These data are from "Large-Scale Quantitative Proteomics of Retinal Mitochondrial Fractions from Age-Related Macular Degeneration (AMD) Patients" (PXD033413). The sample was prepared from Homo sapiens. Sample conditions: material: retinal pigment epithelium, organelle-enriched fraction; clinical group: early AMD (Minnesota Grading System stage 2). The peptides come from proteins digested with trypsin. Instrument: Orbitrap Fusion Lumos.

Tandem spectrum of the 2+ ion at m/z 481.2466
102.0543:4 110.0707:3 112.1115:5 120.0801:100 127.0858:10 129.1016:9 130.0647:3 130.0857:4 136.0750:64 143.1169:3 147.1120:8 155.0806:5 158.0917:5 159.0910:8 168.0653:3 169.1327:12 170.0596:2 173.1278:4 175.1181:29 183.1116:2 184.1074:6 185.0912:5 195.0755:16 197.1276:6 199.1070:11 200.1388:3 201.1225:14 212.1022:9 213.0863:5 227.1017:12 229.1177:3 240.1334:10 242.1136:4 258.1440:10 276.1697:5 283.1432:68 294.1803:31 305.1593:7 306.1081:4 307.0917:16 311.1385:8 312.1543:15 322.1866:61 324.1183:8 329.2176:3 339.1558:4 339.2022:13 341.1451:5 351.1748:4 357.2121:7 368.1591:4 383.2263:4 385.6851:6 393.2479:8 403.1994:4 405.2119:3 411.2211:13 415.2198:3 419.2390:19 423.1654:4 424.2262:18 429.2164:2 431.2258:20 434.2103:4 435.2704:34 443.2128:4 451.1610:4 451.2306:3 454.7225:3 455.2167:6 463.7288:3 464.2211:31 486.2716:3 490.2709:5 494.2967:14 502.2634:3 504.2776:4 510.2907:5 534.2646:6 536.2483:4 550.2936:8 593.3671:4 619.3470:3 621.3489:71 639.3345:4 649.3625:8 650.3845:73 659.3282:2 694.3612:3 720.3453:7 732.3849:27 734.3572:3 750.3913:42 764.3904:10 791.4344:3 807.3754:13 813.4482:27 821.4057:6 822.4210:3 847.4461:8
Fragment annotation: 175.12 y1 | 322.19 y2 | 435.27 y3 | 621.35 y4 | 750.39 y5 | 847.45 y6 | 424.23 y6^2+ | 212.10 b2 | 341.15 b3 | 158.09 y1-NH3 | 305.16 y2-NH3 | 732.38 y5-H2O | 415.22 y6-H2O^2+ | 195.08 b2-NH3 | 324.12 b3-NH3 | 184.11 a2 | 102.05 immonium E | 120.08 immonium F | 159.09 immonium W
Top hit: NPEWLFR
Posterior probability: 99%
Chemical formula: C46H64N12O11; Calculated monoisotopic mass: 960.4818 Da; Share of listed intensity explained: 38%; Backbone bonds with an ion: 6 of 6; Protein: Protein O-linked-mannose beta-1,4-N-acetylglucosaminyltransferase 2 (POMGNT2, Q8NAT1); Neutral mass: 960.479 Da; Stretches of unproven order: none